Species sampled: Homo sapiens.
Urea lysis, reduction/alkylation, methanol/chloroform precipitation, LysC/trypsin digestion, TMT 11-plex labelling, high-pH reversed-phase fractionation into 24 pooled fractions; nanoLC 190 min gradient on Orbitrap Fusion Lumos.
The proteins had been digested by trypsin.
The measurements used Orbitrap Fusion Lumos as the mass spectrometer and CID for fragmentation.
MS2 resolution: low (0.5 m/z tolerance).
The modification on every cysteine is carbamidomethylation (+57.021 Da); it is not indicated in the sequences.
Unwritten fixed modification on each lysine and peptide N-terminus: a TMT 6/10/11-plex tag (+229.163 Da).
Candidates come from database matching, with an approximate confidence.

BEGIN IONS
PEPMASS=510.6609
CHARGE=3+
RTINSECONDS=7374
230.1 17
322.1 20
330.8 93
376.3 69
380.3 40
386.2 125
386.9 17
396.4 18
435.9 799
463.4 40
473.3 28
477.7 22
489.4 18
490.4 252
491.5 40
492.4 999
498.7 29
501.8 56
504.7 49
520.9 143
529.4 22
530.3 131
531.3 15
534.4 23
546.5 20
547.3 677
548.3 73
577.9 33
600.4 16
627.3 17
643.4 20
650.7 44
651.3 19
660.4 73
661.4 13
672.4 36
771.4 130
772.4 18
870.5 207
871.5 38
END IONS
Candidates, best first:
1. EVTIVVLGNK [confident]
Modifications: only the fixed ones
Chemical formula: C64[13C]8H126N14[15N]2O19
Monoisotopic mass: 1528.9594 Da
Precursor mass error: +0.9 ppm
Matched intensity: 90%
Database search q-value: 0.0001
Measured neutral mass: 1528.961 Da
Residues the ladder does not order: E1-I4
Fragment assignments: {"y1": 376.3, "y2": 490.4, "y3": 547.3, "y4": 660.4, "y4++": 330.8, "y5++": 380.3, "b4": 672.4, "b5": 771.4, "b5++": 386.2, "b6": 870.5, "b6++": 435.9, "b7++": 492.4, "b8++": 520.9, "y2-NH3": 473.3, "y3-H2O": 529.4, "y3-NH3": 530.3, "precursor-H2O+++": 504.7, "y2 isotope": 491.5, "y3 isotope": 548.3, "y4 isotope": 661.4, "b5 isotope": 772.4, "b6 isotope": 871.5}